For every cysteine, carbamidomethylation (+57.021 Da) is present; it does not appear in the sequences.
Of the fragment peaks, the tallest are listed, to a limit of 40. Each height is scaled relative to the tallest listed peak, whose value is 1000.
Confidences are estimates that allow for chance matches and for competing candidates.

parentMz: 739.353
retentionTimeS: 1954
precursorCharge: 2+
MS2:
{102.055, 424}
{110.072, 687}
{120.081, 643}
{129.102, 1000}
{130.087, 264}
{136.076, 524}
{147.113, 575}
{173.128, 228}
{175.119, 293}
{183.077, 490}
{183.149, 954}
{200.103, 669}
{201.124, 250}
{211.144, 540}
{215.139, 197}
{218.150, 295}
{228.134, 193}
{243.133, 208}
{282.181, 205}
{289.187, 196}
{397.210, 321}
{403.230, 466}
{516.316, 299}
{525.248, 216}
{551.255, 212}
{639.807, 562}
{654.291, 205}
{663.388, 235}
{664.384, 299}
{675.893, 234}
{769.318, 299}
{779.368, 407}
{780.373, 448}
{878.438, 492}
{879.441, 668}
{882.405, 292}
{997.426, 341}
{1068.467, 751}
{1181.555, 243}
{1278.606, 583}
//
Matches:
#1 AQPLADIDEFCAK	confident, 99%
Chemical formula: C64H100N16O22S | Matched intensity: 62% | Cleavages seen: 10 of 12 | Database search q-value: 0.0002
Peak assignments: y1 147.11, y2 218.15, y4 525.25, y5 654.29, y6 769.32, y7 882.41, y8 997.43, y9 1068.47, y10 1181.56, y11 1278.61, y11²⁺ 639.81, b2 200.10, y1-H2O 129.10, y1-NH3 130.09, y2-NH3 201.12, b2-NH3 183.08, internal-PL-CO 183.15, internal-PL 211.14, internal-PLA 282.18, internal-PLAD 397.21, immonium E 102.06, immonium F 120.08

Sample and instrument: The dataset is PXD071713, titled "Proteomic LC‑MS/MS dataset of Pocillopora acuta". Sample origin: Pocillopora acuta. The sample: material: whole larvae (pool of 10); time: planula larva. Digest: trypsin. These are HCD spectra acquired on Q Exactive HF.